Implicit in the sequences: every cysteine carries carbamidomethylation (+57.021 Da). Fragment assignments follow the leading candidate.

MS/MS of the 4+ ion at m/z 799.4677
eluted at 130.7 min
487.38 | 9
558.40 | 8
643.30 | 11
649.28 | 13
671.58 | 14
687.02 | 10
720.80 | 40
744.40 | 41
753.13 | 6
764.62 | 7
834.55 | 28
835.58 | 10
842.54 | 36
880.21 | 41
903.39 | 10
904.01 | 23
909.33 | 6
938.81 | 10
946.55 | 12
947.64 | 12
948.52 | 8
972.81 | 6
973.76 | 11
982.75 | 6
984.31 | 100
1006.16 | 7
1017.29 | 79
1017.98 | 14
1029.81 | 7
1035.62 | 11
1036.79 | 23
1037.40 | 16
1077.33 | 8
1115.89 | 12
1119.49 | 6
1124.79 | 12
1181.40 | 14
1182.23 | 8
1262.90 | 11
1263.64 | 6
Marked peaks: y4 (487.38), y5 (558.40), y6 (671.58), y7 (834.55), y8 (947.64), y10 (1119.49), b19++ (938.81), b23++ (1124.79), b24++ (1181.40), b25++ (1262.90), b21-H2O++ (1029.81), b23-H2O++ (1115.89), y7 isotope (835.58), y8 isotope (948.52)
Peptide call: LGPALATGNTIVLKPAEQTSLTALYIAQLVK
Confidence in the match: 0.60
Observed mass: 3193.842 Da

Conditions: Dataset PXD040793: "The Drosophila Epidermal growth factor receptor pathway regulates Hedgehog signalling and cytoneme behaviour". Origin (species): Drosophila melanogaster. Proteins were proteolysed with trypsin. Acquisition: CID on LTQ Orbitrap Velos. The fragment scans are low resolution (about ±0.5 m/z).